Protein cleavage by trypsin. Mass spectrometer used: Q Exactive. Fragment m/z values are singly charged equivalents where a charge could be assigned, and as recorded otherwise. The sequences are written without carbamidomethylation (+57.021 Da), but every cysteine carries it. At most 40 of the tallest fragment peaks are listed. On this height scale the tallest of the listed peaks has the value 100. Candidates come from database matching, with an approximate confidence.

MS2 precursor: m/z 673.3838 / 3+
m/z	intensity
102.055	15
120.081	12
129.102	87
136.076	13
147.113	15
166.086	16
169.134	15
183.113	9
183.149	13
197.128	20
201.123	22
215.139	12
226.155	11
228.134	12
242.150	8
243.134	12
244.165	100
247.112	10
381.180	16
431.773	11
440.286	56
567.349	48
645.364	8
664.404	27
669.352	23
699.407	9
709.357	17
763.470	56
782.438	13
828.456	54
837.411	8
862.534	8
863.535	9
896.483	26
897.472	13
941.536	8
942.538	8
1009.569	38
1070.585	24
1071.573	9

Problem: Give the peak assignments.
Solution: {"244.165": "y2", "129.102": "y1-H2O", "440.286": "y4", "763.470": "b7", "567.349": "b5", "1009.569": "b9", "664.404": "b6", "896.483": "y8", "669.352": "y6", "201.123": "a2", "197.128": "internal PV", "147.113": "y1", "169.134": "internal PV-CO", "782.438": "y7", "228.134": "internal LN", "431.773": "b8++", "226.155": "y2-H2O", "247.112": "internal VM[Oxidation]", "862.534": "b8"}

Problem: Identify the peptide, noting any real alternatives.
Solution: DLKPIPVVM[Oxidation]LNLNDPVPK - 99%